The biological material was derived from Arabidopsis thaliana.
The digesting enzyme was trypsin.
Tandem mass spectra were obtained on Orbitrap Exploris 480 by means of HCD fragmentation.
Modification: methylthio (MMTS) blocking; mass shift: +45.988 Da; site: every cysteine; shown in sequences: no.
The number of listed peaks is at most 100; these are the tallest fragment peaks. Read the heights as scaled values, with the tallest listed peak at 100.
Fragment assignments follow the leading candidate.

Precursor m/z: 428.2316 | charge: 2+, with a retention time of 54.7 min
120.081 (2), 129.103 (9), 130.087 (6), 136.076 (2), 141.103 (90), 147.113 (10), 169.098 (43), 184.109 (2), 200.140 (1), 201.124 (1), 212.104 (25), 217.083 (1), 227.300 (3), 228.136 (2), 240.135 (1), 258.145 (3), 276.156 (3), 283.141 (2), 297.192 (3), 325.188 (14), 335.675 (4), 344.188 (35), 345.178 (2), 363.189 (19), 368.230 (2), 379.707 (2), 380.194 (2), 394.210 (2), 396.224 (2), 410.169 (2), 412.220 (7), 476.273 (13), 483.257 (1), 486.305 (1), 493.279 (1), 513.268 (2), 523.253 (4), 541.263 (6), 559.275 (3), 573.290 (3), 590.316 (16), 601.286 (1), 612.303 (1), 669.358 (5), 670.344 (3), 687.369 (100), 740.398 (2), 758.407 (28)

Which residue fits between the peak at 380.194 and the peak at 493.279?
The interval measures 113.085 and matches leucine or isoleucine (L/I), residue mass 113.084.

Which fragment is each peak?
[(147.113, "y1"), (276.156, "y2"), (363.189, "y3"), (476.273, "y4"), (590.316, "y5"), (687.369, "y6"), (344.188, "y6^2"), (758.407, "y7"), (379.707, "y7^2"), (169.098, "b2"), (380.194, "b4"), (493.279, "b5"), (129.103, "y1-H2O"), (130.087, "y1-NH3"), (258.145, "y2-H2O"), (345.178, "y3-H2O"), (573.290, "y5-NH3"), (669.358, "y6-H2O"), (670.344, "y6-NH3"), (335.675, "y6-NH3^2"), (740.398, "y7-H2O"), (141.103, "a2"), (184.109, "internal PN-CO"), (200.140, "internal NI-CO"), (201.124, "internal IS"), (212.104, "internal PN"), (217.083, "internal SE"), (228.136, "internal NI"), (283.141, "internal APN"), (325.188, "internal PNI"), (396.224, "internal APNI"), (412.220, "internal PNIS"), (541.263, "internal PNISE")]

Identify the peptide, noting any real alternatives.
PAPNISEK
Confidence in the match: confident

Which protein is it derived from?
Methylcrotonoyl-CoA carboxylase subunit alpha, mitochondrial (MCCA, Q42523), residues 279 to 286; number of other genes with the same peptide: 2.

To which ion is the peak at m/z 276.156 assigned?
Ion: y2. m/z: 276.156. Corresponds to the last 2 residues (EK), charge 1+.

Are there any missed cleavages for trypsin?
There are none.